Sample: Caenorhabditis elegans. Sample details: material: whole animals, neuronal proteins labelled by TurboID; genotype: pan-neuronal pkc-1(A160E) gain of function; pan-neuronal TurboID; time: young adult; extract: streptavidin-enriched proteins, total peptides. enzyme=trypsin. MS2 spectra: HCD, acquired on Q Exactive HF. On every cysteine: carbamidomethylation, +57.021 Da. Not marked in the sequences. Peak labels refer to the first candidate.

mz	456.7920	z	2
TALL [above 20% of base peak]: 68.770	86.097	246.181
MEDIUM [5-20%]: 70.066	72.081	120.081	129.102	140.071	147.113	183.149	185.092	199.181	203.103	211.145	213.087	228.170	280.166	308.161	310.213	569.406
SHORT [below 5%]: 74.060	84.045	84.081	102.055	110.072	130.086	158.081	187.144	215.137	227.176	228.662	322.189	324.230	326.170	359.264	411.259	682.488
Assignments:
y1: 147.113
y2: 246.181
y3: 359.264
y4(2+): 228.662
y5: 569.406
y6: 682.488
y1-H2O: 129.102
y1-NH3: 130.086
y2-H2O: 228.170
b2-H2O: 213.087
b3-H2O: 326.170
a1: 102.055
a2: 203.103
int(LP-CO): 183.149
int(TL-CO): 187.144
int(LL-CO): 199.181
int(LP): 211.145
int(TL): 215.137
int(LL): 227.176
int(PIV): 310.213
int(LLP): 324.230
Imm-P: 70.066
Imm-V: 72.081
Imm-T: 74.060
Imm-E-H2O: 84.045
Imm-K-NH3: 84.081
Imm-L/I: 86.097
Best candidate: ETLLPIVK
Match probability: 99%
PTMs: none; Elemental formula: C43H77N9O12; Precursor error: +0.3 ppm; Matched intensity: 78%; Cleavages seen: 6 of 7; Taxon: Caenorhabditis elegans; Neutral mass: 911.569 Da